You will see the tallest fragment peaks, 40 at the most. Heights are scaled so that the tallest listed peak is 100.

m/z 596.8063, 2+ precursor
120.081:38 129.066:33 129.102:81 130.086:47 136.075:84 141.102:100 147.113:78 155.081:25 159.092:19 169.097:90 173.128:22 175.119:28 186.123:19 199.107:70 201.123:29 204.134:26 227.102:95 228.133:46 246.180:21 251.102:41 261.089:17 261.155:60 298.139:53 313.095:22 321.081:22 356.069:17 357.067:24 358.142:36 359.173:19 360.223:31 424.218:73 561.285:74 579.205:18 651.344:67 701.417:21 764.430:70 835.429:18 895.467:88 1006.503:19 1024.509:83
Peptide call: APEMINLYGGK (confident, 99%)
Mods: none
Precursor mass error: +1.9 ppm
Share of listed intensity explained: 76%
Bonds covered: 9 of 10
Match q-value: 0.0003
Source protein: BMP-2-inducible protein kinase (BMP2K, Q9NSY1)
Order not shown by the fragments: N6-L7
Peak labels: 129.102 y1-H2O, 130.086 y1-NH3, 136.075 imm Y, 141.102 a2, 147.113 y1, 169.097 b2, 186.123 y2-H2O, 199.107 int. PE-CO, 204.134 y2, 227.102 int. PE, 228.133 int. IN, 261.089 int. EM, 261.155 y3, 298.139 b3, 358.142 int. PEM, 359.173 int. MIN, 424.218 y4, 561.285 y10^2, 651.344 y6, 764.430 y7, 895.467 y8, 1006.503 y9-H2O, 1024.509 y9

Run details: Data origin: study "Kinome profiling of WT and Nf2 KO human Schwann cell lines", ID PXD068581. The sample material stems from Homo sapiens. Sample conditions: strain: hTERT ipn02.3 2lambda Schwann cell line; material: cultured Schwann cells; genotype: NF2 knockout; clone: NF2 knockout clone 3; medium: DMEM with 10% fetal bovine serum; extract: multiplexed kinase inhibitor bead (MIB) enrichment. For digestion, trypsin was used. The mass spectrometer used was Q Exactive HF, with HCD as the fragmentation method.